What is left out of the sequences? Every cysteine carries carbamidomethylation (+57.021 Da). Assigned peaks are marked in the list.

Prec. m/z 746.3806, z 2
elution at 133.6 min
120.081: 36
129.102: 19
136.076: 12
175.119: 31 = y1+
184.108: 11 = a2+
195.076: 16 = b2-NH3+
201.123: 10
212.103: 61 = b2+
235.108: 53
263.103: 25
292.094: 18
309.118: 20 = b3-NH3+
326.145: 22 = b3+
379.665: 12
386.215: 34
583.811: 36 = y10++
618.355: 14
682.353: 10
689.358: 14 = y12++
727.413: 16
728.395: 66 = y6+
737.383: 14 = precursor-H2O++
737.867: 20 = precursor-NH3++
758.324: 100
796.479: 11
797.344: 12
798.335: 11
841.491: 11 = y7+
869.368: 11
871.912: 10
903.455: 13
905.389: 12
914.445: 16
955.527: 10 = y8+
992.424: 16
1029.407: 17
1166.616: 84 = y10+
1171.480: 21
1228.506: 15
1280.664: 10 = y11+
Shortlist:
1. NPNPNNLPVELN(+0.98)R	0.90
Calculated monoisotopic mass: 1490.7478 Da
Cleavages seen: 7 of 12
Measured neutral mass: 1490.747 Da
Residues whose order the peaks leave open: P4-N5, P8-N12

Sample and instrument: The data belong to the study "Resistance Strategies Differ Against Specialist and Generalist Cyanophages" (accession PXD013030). Enzymatic digestion was performed using trypsin. The spectra come from Q Exactive, and fragmentation was by HCD.